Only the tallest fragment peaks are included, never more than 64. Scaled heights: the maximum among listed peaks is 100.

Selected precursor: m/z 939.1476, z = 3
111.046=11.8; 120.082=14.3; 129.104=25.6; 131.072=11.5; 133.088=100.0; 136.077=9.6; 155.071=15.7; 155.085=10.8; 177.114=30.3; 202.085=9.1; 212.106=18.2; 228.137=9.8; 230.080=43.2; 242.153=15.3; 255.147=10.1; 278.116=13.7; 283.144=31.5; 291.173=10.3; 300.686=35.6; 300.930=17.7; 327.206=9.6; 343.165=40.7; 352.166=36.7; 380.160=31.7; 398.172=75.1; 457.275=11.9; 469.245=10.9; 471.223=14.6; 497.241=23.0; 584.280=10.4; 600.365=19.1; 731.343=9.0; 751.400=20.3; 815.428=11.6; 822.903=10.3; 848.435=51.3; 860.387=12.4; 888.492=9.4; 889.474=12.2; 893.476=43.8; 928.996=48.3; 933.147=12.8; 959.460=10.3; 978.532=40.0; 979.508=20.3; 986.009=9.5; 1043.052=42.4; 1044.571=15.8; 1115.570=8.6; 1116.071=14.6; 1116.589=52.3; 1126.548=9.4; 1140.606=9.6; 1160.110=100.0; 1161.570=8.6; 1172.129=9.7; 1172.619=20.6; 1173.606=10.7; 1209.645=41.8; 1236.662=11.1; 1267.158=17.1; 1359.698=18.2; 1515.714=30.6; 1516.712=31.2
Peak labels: immonium F 120.08, b2 155.09, b3 212.11, VQ internal 228.14, y2-17 255.15, b4 283.14, y5^2 300.69, VAGV internal 327.21, GADV internal 343.17, b5-18 380.16, b5 398.17, a6 469.25, b6 497.24, b7 584.28, y5 600.37, b8 731.34, y13^2 751.40, y14^2 815.43, b9 860.39, y16^2 893.48, y17^2 929.00, precursor-18^3 933.15, b10 959.46, y18^2 978.53, y19^2 1043.05, y20^2 1116.59, y21^2 1160.11, y22^2 1209.65, y23^2 1267.16, y26^2 1359.70
Best match: PGGADVSFEVAGVQPTFEQAIDATRPR 0.99
Mass error: +9.7 ppm; Explained intensity: 55%; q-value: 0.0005; Observed mass: 2814.421 Da; Stretches of unproven order: G12-V13, P15-D22, A23-R27

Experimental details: Experimental condition: material: bacterial cells; medium: meat simulation medium; time: exponential growth phase. Protein digestion was performed with trypsin. The fragmentation method was HCD, and the measurements were made on Q Exactive HF-X.